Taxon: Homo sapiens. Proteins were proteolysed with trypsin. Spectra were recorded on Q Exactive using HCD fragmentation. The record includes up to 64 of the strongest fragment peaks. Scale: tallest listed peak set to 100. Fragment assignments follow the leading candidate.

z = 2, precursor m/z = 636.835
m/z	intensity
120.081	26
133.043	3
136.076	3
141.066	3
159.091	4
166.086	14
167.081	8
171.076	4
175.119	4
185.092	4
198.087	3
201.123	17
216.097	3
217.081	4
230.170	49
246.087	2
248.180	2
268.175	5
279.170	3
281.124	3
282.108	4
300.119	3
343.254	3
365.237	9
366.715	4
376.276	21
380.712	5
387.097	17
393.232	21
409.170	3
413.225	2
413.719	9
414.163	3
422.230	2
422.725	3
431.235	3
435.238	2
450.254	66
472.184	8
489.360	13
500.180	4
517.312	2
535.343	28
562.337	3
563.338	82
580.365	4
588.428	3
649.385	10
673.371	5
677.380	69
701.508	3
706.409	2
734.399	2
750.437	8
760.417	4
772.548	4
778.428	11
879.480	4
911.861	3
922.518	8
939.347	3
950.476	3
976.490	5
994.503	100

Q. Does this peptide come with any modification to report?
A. Yes. On the peptide: a TMT 6/10/11-plex tag on the N-terminus.

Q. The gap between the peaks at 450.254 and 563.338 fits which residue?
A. Measured gap 113.084 versus residue mass 113.084: a match to leucine or isoleucine (L/I).

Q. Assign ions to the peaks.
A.
m/z 166.086: y(1)+ +F
m/z 279.170: y(2)+ +I
m/z 393.232: b(1)+ +[TMT6plex]-Y
m/z 450.254: b(2)+ +G
m/z 563.338: b(3)+ +I
m/z 677.380: b(4)+ +N
m/z 778.428: b(5)+ +T
m/z 879.480: b(6)+ +T
m/z 994.503: b(7)+ +D
m/z 760.417: b(5)-H2O+
m/z 976.490: b(7)-H2O+
m/z 365.237: a(1)+
m/z 535.343: a(3)+
m/z 649.385: a(4)+
m/z 750.437: a(5)+
m/z 198.087: internal NT-H2O
m/z 216.097: internal NT
m/z 217.081: internal TD
m/z 120.081: imm F
m/z 136.076: imm Y
m/z 230.170: intact tag

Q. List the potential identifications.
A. [TMT6plex]-YGINTTDIF
Conf.: 99%

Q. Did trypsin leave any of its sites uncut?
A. Zero.

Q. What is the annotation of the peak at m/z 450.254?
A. m/z 450.254 corresponds to b(2)+, i.e. the first 2 residues (YG), charge 1+.